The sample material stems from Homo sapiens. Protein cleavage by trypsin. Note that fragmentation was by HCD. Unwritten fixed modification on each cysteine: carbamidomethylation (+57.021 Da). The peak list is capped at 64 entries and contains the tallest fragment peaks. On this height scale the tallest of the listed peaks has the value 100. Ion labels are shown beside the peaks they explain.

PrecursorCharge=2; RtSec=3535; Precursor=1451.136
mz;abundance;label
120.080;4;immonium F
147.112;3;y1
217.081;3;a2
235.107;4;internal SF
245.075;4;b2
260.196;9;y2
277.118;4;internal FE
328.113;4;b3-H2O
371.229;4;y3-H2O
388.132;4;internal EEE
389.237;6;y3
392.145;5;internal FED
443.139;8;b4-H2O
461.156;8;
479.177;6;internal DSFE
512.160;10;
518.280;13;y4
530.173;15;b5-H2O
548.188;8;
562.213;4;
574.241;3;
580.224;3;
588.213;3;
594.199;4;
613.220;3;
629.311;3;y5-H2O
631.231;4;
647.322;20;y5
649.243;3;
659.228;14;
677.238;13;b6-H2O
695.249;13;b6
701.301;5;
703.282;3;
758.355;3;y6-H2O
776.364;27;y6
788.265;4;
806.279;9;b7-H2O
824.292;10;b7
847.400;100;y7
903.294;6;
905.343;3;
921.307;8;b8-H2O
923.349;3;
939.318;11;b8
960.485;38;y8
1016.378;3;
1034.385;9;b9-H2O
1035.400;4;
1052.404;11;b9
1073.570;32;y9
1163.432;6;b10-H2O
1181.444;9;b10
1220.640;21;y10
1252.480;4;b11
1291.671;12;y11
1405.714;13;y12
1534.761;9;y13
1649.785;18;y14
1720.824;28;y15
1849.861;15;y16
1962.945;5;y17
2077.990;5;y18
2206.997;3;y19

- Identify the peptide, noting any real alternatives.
  EDTDSFEDLEADENAFLIAEEEELK
Posterior probability: 0.99

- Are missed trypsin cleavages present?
  Missed cleavages: none.